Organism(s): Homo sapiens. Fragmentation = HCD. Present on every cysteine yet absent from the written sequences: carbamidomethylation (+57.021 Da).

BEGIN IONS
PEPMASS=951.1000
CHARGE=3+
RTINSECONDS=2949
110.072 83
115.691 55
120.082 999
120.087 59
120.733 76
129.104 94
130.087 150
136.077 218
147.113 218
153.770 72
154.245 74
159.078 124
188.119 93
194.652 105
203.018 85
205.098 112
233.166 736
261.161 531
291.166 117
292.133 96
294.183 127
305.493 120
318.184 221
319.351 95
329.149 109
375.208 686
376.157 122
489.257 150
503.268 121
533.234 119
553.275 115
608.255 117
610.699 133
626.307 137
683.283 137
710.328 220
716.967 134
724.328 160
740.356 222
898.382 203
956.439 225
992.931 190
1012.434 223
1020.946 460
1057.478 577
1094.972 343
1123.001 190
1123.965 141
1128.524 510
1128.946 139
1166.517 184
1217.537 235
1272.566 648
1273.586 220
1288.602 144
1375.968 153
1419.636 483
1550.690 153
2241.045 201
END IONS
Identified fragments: 147.113 y1 +K | 375.208 y3 +PM | 489.257 y4 +N | 626.307 y5 +H | 740.356 y6 +N | 956.439 y8 +TD | 1057.478 y9 +T | 1128.524 y10 +A | 1272.566 y12 +GS | 1419.636 y13 +F | 710.328 y13^2+ | 1550.690 y14 +M | 898.382 y17^2+ +GTS | 1020.946 y20^2+ +GTS | 1123.001 y22^2+ +GF | 1166.517 y23^2+ +S | 261.161 b2 +LF | 318.184 b3 +G | 129.104 y1-H2O | 130.087 y1-NH3 | 1012.434 y20-NH3^2+ | 233.166 a2 | 159.078 internal GT | 205.098 internal FG | 292.133 internal SGF | 110.072 H immonium | 120.082 F immonium
Possible peptides:
1. LFGTTSGFGTSGTSMFGSATTDNHNPMK (very strong)
Modifications: none
Share of listed intensity explained: 67%
Cleavages seen: 17 of 27
Source protein: mRNA export factor RAE1 (RAE1, P78406)
Location: 3-30
Neutral mass: 2850.278 Da